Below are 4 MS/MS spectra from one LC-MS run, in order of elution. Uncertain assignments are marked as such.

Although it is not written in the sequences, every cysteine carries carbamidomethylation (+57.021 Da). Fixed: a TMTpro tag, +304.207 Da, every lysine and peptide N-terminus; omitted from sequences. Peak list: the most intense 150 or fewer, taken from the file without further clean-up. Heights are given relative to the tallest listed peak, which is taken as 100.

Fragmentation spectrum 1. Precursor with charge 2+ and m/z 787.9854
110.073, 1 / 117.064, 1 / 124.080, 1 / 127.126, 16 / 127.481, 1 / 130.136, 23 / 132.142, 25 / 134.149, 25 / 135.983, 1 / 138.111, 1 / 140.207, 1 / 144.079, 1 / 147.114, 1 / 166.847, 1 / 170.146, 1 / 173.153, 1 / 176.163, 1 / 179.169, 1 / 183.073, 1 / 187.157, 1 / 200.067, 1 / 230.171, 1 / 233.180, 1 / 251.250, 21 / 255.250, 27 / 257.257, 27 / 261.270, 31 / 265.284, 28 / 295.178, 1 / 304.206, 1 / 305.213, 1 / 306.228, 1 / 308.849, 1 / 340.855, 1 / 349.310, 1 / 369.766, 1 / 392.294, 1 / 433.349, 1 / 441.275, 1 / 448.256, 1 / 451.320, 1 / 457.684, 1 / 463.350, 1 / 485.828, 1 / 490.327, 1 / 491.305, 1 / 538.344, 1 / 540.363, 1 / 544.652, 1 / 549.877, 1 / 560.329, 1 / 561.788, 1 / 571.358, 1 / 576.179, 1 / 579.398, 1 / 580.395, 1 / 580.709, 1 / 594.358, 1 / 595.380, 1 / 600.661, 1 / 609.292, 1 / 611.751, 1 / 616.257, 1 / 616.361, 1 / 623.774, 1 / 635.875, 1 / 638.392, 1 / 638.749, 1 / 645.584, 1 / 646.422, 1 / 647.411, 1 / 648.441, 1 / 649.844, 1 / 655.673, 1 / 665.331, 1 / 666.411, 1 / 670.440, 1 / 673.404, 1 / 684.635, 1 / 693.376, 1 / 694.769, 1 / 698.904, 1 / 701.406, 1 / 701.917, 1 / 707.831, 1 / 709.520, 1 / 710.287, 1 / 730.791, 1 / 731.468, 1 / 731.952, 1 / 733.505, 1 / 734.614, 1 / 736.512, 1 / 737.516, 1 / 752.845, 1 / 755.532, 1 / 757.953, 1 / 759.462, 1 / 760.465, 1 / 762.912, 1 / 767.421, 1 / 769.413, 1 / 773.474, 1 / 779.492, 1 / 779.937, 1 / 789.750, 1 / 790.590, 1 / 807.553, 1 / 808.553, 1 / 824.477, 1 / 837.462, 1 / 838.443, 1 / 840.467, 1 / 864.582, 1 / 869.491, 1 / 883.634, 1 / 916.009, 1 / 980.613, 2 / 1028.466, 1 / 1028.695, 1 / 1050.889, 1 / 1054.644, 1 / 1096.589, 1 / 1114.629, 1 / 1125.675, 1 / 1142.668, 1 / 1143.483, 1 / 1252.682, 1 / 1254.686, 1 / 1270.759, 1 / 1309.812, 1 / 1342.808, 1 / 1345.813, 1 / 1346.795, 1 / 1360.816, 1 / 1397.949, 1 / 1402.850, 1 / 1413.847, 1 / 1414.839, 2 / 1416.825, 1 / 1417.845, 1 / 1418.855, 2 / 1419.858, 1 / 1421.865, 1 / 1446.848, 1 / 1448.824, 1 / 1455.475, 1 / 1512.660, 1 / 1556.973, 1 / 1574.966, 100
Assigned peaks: reporter ion (127.126); reporter ion (130.136); reporter ion (132.142); reporter ion (134.149); tag ion (305.213); y1+ (451.320); y2+ (538.344); y3+ (595.380); y4-NH3+ (693.376); a1+ (709.520); b1+ (737.516); y5+ (767.421); b2+ (808.553); y6+ (838.443); b4+ (980.613); parent+ (1574.966)
Matches:
  KAGDGSK | 60%
  none of these | 40%

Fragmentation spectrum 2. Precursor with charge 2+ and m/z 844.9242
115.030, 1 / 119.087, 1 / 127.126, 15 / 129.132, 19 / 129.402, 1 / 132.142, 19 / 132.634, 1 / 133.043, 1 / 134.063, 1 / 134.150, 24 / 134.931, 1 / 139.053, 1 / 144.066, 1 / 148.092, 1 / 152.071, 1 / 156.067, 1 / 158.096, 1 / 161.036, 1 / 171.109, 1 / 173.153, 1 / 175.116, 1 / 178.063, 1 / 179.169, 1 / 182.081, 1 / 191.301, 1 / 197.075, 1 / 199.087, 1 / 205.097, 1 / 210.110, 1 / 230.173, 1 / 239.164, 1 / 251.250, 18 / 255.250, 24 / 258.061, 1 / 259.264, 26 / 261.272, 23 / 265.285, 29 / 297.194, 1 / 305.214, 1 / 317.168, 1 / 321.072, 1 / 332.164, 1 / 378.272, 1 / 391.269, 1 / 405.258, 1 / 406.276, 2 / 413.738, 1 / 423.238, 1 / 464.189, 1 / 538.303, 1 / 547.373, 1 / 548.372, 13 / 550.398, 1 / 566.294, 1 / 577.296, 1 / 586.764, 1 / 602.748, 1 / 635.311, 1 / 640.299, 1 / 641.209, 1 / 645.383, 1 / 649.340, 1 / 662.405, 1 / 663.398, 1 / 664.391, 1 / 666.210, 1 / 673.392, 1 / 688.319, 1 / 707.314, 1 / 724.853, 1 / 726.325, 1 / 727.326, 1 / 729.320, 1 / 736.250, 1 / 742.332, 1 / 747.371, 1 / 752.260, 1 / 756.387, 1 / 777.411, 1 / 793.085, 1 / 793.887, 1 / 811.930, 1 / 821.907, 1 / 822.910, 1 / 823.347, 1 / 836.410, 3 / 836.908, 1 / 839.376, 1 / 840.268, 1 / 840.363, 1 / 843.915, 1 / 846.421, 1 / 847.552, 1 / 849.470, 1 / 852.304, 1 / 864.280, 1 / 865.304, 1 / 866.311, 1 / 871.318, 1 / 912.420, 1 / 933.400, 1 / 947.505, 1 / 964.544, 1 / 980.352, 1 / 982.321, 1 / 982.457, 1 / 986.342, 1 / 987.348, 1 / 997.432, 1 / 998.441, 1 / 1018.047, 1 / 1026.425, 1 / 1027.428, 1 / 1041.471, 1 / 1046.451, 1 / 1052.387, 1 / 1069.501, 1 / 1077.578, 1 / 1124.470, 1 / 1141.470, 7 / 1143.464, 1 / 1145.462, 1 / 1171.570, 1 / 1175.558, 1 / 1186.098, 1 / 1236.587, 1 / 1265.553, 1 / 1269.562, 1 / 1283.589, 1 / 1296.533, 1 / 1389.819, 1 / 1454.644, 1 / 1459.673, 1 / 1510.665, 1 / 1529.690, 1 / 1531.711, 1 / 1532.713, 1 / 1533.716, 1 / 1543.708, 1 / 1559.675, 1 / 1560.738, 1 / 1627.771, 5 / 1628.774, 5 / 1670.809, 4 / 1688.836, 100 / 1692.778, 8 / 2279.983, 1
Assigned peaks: reporter ion (127.126); reporter ion (129.132); reporter ion (132.142); immonium C(cam) (133.043); reporter ion (134.150); tag ion (305.214); a1+ (378.272); a2+ (538.303); y2+ (548.372); b2+ (566.294); y3-H2O+ (645.383); y3+ (663.398); b3+ (726.325); b3+ iso1 (727.326); b4-NH3+ (823.347); parent-NH3++ (836.410); parent-NH3++ iso1 (836.908); b4+ (840.363); y4+ (849.470); b6+ (1141.470); y7-H2O+ (1265.553); y7+ (1283.589); parent+ (1688.836)
Matches:
  TCCNWDPK | 90%

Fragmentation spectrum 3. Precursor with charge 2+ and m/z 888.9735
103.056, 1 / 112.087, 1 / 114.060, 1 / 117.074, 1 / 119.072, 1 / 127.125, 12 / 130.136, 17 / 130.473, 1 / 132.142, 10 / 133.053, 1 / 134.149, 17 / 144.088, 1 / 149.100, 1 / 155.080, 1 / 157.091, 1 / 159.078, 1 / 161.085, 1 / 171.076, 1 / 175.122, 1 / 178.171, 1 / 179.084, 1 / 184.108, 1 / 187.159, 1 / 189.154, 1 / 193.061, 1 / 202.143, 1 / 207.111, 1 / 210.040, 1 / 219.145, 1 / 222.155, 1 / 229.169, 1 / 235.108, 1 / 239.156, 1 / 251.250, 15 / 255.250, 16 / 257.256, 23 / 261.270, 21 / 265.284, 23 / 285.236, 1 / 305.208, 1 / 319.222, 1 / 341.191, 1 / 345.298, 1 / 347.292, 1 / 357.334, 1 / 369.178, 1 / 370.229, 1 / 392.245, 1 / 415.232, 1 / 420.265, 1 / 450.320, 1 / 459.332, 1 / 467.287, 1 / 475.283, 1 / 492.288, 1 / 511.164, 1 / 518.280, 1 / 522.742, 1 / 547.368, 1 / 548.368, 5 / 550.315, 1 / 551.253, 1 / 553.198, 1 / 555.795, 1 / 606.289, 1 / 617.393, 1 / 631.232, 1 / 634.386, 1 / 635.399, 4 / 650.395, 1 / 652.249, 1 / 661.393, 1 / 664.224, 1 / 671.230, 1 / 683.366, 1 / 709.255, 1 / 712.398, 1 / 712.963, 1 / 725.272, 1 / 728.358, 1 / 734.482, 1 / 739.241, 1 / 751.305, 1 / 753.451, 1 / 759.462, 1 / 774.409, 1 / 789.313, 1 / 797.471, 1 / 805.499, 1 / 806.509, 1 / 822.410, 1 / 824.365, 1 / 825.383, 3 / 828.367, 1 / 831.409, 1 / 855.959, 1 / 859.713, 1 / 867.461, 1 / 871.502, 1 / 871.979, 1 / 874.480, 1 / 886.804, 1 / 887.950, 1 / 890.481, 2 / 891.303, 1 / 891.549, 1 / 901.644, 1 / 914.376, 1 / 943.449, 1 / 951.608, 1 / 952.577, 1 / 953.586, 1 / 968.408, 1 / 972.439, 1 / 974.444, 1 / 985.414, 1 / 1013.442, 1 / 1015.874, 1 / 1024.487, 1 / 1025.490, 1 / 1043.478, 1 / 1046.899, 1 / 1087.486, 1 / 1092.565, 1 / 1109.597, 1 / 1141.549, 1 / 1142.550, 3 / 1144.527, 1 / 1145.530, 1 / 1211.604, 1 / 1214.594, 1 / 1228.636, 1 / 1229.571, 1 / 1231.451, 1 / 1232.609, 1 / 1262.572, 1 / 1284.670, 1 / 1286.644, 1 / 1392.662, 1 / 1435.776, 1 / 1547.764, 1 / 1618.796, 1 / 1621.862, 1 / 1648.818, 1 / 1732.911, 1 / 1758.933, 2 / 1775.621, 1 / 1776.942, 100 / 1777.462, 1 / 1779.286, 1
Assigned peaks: reporter ion (127.125); reporter ion (130.136); reporter ion (132.142); reporter ion (134.149); b1+ (392.245); b2-H2O+ (475.283); y2+ (548.368); b3+ (550.315); y3-H2O+ (617.393); y3+ (635.399); y4+ (734.482); y5+ (805.499); b5+ (825.383); y6+ (952.577); y6+ iso1 (953.586); b6+ (972.439); b7+ (1043.478); b8+ (1142.550); b9+ (1229.571); y9+ (1284.670); parent+ (1776.942)
Matches:
  STGCDFAVSPK | 90%

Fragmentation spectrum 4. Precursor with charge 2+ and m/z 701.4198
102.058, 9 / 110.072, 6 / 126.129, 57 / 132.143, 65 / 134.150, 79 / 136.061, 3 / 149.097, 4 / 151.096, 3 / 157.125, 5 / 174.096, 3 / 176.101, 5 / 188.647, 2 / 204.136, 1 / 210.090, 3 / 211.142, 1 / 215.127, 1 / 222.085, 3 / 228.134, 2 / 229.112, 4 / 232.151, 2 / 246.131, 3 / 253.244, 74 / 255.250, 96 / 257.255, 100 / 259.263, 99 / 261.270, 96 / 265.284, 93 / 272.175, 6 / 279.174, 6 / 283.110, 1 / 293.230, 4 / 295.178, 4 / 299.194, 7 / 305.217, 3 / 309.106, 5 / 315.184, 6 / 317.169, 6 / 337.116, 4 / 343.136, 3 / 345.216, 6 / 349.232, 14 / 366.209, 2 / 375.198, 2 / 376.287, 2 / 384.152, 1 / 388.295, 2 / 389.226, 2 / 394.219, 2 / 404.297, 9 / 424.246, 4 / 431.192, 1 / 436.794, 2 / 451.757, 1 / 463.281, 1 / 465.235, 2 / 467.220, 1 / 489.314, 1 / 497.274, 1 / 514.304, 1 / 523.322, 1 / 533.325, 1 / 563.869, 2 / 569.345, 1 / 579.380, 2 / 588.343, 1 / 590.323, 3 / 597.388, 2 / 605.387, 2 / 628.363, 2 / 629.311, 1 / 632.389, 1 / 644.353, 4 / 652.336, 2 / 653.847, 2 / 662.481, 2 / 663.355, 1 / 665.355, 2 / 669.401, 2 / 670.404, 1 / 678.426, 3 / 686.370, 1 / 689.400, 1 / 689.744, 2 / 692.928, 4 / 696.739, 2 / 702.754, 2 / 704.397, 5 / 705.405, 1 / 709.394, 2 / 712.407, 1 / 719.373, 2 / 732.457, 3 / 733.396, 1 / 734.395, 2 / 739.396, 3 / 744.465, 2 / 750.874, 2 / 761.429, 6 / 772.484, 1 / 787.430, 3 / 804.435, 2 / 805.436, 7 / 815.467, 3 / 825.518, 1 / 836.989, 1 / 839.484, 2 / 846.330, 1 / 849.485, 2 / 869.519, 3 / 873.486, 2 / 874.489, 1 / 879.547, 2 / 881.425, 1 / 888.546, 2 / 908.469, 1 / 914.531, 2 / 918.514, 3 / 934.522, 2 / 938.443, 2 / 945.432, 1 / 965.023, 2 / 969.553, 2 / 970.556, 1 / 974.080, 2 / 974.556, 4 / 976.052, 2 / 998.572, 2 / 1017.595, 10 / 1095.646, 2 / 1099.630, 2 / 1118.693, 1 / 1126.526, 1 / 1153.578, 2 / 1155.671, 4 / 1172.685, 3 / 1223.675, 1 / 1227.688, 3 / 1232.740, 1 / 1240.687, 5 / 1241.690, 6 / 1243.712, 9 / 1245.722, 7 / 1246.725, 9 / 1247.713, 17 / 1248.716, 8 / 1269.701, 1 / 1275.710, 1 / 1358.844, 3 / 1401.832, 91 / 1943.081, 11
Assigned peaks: reporter ion (126.129); reporter ion (132.143); reporter ion (134.150); y2+ (272.175); tag ion (305.217); a1+ (376.287); b2+ (533.325); b4-H2O+ (686.370); b4+ (704.397); b4+ iso1 (705.405); b5-H2O+ (787.430); b5+ (805.436); y8+ (869.519); b6+ (918.514); y9+ (998.572); b7+ (1017.595)
Matches:
  VEGNTLVIPR | 90%

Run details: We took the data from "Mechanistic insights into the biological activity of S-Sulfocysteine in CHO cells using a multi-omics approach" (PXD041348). organism=Cricetulus griseus. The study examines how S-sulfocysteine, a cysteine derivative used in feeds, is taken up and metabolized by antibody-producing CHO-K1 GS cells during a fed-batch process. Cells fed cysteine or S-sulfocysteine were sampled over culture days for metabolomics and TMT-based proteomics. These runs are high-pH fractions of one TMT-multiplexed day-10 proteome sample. Conditions of this sample: run type: fraction series; strain: CHO-K1 GS; material: cells; extract: tryptic peptides, high pH reversed-phase fraction; fraction: fraction 3. Enzyme used for proteolysis: trypsin. Recorded on timsTOF Pro.